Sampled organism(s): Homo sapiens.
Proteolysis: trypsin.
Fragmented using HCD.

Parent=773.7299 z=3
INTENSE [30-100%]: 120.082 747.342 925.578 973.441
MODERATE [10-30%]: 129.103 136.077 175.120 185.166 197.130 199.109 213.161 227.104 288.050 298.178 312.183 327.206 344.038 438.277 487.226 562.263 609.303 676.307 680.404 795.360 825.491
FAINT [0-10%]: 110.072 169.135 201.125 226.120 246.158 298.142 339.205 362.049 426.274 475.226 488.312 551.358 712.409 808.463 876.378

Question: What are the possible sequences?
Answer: IVNVTANLISSSFPEANSGNER
Chance of being right: 0.99
Alternatives: none close

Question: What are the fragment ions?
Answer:
120.082: imm F
175.120: y(1)
185.166: a(2)
199.109: internal PE-28
201.125: internal VT
213.161: b(2)
227.104: internal PE
298.142: internal PEA
327.206: b(3)
426.274: b(4)
475.226: y(4)
487.226: y(9)(2+)
562.263: y(5)
676.307: y(6)
712.409: b(7)
747.342: y(7)
808.463: b(8)-17
825.491: b(8)
876.378: y(8)
973.441: y(9)

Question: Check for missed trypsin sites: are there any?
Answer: The peptide contains none.